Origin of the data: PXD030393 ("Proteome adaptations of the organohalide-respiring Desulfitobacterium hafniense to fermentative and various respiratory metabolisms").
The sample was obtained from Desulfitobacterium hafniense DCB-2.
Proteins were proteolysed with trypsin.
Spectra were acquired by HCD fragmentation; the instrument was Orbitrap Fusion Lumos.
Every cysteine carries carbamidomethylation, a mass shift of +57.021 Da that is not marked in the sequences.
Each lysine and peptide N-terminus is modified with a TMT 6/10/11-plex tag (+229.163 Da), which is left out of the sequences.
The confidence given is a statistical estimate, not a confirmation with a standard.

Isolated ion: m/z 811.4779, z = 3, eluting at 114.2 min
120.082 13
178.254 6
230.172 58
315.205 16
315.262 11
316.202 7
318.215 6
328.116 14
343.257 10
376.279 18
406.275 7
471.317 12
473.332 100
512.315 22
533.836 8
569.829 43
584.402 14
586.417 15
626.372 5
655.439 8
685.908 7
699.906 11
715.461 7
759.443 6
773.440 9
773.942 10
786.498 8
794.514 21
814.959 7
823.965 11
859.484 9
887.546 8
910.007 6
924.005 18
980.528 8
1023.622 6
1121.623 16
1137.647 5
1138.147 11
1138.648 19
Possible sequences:
1. IGALARPDDIFFTAELPK - 99%
Modifications: only the fixed ones | Elemental formula: C108[13C]8H184N24[15N]2O30 | Mass error: +9.8 ppm | Bonds covered: 15 of 17 | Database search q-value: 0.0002 | From protein: Acetyl-coenzyme A synthetase (acsA, B8FTY5) | Order not fixed by the main ion series: G2-A3, P7-D8
Labelled peaks:
- 376.279: y_1
- 473.332: y_2
- 586.417: y_3
- 715.461: y_4
- 786.498: y_5
- 887.546: y_6
- 343.257: b_1
- 471.317: b_3
- 584.402: b_4
- 655.439: b_5
- 406.275: b_6(2+)
- 1023.622: b_8
- 512.315: b_8(2+)
- 1138.648: b_9
- 569.829: b_9(2+)
- 626.372: b_10(2+)
- 699.906: b_11(2+)
- 773.440: b_12(2+)
- 823.965: b_13(2+)
- 859.484: b_14(2+)
- 924.005: b_15(2+)
- 794.514: b_6-NH3
- 1121.623: b_9-NH3
- 814.959: b_13-H2O(2+)
- 315.262: a_1
- 328.116: internal PDD
- 120.082: imm. F
- 230.172: whole tag
- 773.942: b_12(2+) iso1